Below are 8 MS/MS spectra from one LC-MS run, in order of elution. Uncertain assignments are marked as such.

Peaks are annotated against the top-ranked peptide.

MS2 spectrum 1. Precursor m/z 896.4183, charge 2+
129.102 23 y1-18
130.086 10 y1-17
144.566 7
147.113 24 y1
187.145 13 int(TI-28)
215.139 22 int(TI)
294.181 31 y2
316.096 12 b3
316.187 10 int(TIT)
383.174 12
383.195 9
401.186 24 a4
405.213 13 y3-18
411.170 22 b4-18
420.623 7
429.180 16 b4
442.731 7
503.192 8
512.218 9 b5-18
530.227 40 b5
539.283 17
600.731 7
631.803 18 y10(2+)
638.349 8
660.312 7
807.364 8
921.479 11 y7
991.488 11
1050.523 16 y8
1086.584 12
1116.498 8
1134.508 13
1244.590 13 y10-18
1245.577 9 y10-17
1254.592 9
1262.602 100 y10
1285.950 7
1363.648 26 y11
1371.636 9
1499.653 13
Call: C[Pyro-carbamidomethyl]ATITPDENRVEEFK
Confidence: 0.70

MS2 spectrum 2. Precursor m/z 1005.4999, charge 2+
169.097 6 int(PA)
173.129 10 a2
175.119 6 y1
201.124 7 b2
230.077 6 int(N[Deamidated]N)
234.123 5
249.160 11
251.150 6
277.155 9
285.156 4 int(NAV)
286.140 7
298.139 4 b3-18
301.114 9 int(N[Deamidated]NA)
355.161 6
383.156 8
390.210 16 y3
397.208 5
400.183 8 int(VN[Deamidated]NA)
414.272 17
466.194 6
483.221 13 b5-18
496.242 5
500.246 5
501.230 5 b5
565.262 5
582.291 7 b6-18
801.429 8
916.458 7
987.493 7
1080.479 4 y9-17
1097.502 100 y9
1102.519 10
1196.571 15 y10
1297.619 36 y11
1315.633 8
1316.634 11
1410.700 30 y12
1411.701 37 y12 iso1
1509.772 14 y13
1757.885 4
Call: TVN[Deamidated]NAVITVPAYFNDSQR
Confidence: 0.50
Runners-up: TVNN[Deamidated]AVITVPAYFNDSQR (0.40)
Same sequence; the site is what is uncertain.

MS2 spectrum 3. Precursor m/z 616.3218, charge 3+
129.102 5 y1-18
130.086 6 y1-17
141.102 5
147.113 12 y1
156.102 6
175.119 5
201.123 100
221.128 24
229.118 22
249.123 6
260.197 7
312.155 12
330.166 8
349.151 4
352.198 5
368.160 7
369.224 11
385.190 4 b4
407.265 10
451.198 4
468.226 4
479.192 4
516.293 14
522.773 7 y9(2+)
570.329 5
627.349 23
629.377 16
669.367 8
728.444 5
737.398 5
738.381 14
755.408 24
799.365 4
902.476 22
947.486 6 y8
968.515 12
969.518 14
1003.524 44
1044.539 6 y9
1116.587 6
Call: PGMVVTFAPPC[Carbamidomethyl]LTTEVK
Confidence: 0.80

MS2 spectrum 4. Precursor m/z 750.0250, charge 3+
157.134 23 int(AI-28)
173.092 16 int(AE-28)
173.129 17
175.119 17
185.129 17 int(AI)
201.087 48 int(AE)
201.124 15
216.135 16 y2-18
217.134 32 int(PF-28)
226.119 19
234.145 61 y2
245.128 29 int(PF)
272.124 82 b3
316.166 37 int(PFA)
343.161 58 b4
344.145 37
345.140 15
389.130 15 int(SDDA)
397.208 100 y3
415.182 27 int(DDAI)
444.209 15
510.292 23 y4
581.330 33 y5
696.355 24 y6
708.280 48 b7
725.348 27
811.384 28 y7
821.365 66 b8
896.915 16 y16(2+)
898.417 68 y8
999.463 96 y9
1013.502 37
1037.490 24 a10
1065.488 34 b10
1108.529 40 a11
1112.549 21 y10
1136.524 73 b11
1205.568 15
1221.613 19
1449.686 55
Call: AAEAIDDIPFAITSDDAIYSK with a sodium ion in place of a proton (+21.982 Da) (unlocalised)
Confidence: 0.90

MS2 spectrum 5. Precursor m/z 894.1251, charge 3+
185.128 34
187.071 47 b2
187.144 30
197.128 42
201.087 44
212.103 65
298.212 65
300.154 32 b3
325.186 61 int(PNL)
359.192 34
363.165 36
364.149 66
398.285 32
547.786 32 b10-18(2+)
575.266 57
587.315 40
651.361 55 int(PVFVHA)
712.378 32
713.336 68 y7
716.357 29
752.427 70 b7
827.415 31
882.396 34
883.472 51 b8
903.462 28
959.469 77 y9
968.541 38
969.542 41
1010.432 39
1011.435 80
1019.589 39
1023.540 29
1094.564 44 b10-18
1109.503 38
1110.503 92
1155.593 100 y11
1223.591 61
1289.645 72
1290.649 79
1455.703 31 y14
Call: DAIKPNLMQTLEGNPVFVHAGPFAN
Confidence: 0.90
PTMs: none
Residues whose order the peaks leave open: D1-A2, K4-L7, Q9-L11, E12-N14, P15-V16, F17-V18, H19-N25

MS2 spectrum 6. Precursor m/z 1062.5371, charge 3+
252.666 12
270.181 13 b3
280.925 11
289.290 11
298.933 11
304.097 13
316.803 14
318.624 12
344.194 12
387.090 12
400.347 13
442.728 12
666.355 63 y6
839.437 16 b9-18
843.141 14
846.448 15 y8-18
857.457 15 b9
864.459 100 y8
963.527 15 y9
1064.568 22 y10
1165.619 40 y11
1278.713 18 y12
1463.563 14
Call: VGLLSMANAGPNTN[Deamidated]GSQFFITTVPTPHLDGK
Confidence: 0.70
Runners-up: VGLLSMANAGPN[Deamidated]TNGSQFFITTVPTPHLDGK (0.15)

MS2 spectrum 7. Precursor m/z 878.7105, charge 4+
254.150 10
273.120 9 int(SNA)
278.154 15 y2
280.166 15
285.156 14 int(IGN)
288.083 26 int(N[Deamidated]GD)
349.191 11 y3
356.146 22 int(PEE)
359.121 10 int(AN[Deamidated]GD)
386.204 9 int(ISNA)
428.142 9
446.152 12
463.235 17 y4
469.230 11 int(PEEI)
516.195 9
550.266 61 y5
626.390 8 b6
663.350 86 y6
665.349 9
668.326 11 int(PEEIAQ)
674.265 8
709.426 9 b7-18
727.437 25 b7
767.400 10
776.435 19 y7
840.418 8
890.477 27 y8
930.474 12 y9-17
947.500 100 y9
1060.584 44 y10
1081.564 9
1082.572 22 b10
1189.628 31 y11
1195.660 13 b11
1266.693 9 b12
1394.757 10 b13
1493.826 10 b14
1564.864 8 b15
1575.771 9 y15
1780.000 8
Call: LSKPVTTPEEIAQVATISAN[Deamidated]GDVEIGNIISNAMK
Confidence: 0.90
PTMs: deamidation on N20
Residues whose order the peaks leave open: L1-T6, P8-E10, T16-A19, N20-V23, M33-K34

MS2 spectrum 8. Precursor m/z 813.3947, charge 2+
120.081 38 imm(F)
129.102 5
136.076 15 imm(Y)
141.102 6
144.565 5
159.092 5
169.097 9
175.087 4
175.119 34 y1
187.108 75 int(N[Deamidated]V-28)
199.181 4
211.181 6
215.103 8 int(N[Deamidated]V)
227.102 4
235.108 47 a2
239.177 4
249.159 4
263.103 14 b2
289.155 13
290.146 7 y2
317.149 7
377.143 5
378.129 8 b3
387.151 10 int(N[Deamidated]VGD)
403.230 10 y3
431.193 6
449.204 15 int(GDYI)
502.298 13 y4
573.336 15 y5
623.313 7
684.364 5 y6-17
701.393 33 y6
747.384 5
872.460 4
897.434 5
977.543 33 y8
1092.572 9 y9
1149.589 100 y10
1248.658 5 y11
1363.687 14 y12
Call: DFN[Deamidated]VGDYIQAVLDR
Confidence: 0.99
PTMs: deamidation on N3
Residues whose order the peaks leave open: D1-F2, Y7-I8

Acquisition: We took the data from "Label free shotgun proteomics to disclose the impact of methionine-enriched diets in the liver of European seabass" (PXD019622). Species of origin: Dicentrarchus labrax. Sample conditions: material: liver; time: 85 days of feeding. Protein digestion was performed with trypsin. Source instrument: Q Exactive.